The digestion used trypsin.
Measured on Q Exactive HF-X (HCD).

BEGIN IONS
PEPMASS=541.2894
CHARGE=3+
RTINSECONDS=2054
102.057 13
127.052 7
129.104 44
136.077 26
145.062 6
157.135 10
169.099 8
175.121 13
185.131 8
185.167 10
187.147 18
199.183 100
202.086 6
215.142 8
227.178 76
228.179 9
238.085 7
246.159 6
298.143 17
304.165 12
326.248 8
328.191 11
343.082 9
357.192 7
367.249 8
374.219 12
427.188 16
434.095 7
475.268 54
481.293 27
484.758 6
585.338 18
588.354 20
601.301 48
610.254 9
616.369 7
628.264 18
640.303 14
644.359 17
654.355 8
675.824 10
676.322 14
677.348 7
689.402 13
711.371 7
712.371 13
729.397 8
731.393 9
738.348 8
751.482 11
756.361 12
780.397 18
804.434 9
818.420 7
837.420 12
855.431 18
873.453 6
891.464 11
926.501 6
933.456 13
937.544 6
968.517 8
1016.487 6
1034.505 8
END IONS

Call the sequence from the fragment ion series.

Neutral mass 1620.846 Da (precursor m/z 541.2894, 3+).

The y ions, taken from the C-terminus, build up from water plus a proton (19.018):
y1 175.121: +156.103 = R
y2 246.159: +71.038 = A
y3 374.219: +128.060 = Q
y4 475.268: +101.049 = T
y5 588.354: +113.086 = L/I
y6 689.402: +101.048 = T
y7 804.434: +115.032 = D
y8 891.464: +87.030 = S
Remaining mass between the last y ion and MH+: 730.39 = a gap, left open

b series from the N-terminal end, starting value H+ (1.007):
b? 367.249: +366.242 = a gap, left open
b? 481.293: +114.044 = N
b? 644.359: +163.066 = Y
b? 731.393: +87.034 = S
b? 818.420: +87.027 = S
b? 933.456: +115.036 = D
b? 1034.505: +101.049 = T

Reading, N- to C-terminus: <366.242>NYSSDTLTQAR (unresolved stretches are given as masses). L = Leu or Ile.

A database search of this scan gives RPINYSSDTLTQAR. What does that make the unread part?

Gap 366.242 -> RPI (366.238)
The peptide's calculated mass is 1620.822 Da.

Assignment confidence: 99%
Annotated peaks: 475.268 -> y4; 481.293 -> b4; 136.077 -> imm. Y; 588.354 -> y5; 644.359 -> b5; 689.402 -> y6; 933.456 -> b8; 175.121 -> y1; 374.219 -> y3; 891.464 -> y8; 804.434 -> y7; 731.393 -> b6; 1034.505 -> b9; 367.249 -> b3; 616.369 -> a5; 357.192 -> y3-NH3; 818.420 -> b7; 246.159 -> y2; 1016.487 -> b9-H2O; 873.453 -> y8-H2O